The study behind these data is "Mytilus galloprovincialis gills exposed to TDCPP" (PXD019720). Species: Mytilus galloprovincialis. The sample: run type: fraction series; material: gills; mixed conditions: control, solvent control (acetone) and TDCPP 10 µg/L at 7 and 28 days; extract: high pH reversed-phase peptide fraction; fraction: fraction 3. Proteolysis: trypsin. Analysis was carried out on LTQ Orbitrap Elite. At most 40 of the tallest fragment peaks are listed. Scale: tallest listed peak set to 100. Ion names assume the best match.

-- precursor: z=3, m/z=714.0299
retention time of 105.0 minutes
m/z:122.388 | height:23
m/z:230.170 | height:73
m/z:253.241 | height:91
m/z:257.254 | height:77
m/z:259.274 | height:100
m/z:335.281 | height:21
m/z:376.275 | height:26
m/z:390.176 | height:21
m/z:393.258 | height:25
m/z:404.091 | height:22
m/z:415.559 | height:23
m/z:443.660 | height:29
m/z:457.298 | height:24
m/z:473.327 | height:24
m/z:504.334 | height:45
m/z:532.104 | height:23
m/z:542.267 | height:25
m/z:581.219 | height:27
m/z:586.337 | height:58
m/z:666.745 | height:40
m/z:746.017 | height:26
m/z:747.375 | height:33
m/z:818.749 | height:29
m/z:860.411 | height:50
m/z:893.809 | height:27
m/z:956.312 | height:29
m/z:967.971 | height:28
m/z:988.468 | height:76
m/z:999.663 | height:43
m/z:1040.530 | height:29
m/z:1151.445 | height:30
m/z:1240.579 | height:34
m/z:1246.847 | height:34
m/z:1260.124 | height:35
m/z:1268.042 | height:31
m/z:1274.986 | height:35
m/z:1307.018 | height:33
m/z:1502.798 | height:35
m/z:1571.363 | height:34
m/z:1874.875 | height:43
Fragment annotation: 376.275 (y1+ +K[TMT6plex]), 504.334 (y2+ +Q), 457.298 (b2+ +[TMT6plex]-LN), 586.337 (b3+ +E), 860.411 (b5+ +C[Carbamidomethyl]N), 988.468 (b6+ +Q), 230.170 (intact tag)
Top candidate: [TMT6plex]-LNEC[Carbamidomethyl]NQLNEEYQK[TMT6plex] 99%
Modifications: a TMT 6/10/11-plex tag on the N-terminus, carbamidomethylation on C4 and a TMT 6/10/11-plex tag on K13
Elemental formula: C85[13C]8H148N22[15N]2O31S
Precursor error: +0.3 ppm
Backbone bonds with an ion: 6 of 12
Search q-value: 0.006
Residues the ladder does not order: L1-N2, C4-N5, L7-Y11